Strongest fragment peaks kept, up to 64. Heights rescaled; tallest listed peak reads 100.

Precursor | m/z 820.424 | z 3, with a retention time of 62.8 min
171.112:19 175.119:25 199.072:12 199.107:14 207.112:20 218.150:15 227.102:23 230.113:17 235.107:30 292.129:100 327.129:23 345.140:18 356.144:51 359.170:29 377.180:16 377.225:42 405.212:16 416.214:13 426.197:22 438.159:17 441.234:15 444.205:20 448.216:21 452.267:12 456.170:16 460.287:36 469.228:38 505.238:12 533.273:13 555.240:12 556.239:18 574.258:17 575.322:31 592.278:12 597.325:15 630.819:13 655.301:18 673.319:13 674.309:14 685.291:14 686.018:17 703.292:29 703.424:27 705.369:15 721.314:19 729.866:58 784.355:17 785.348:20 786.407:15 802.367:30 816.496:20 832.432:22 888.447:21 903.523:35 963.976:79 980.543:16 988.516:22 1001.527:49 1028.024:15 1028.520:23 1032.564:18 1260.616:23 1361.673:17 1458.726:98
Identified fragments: 175.119 (y1); 460.287 (y4); 816.496 (y7); 903.523 (y8); 452.267 (y8^2+); 1032.564 (y9); 1260.616 (y10); 630.819 (y10^2+); 1361.673 (y11); 1458.726 (y12); 729.866 (y12^2+); 786.407 (y13^2+); 963.976 (y16^2+); 1028.024 (y17^2+); 235.107 (b2); 292.129 (b3); 405.212 (b4); 888.447 (b8); 1001.527 (b9); 207.112 (a2); 171.112 (int. GL); 199.107 (int. PT); 227.102 (int. PE); 356.144 (int. PEE); 441.234 (int. ELPT); 469.228 (int. PEEL); 1028.520 (y17^2+ isotope)
Likeliest peptide: YAGLKPEELPTC(nem)ESLKDTIAR
Certainty: firm, 99%
Runners-up: none close
Share of listed intensity explained: 56%
Bond coverage: 13 of 20
Protein's organism: Rattus norvegicus
Residues whose order the peaks leave open: Y1-A2, P6-E8, L15-D17, T18-A20

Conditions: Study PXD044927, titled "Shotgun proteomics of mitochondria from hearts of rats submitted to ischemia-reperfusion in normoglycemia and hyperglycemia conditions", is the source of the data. Source organism: Rattus norvegicus. Conditions of this sample: material: cardiac mitochondria; treatment: ex vivo ischemia-reperfusion; medium: hyperglycemic Krebs-Henseleit buffer. Digested with trypsin. The instrument in this experiment was Q Exactive HF.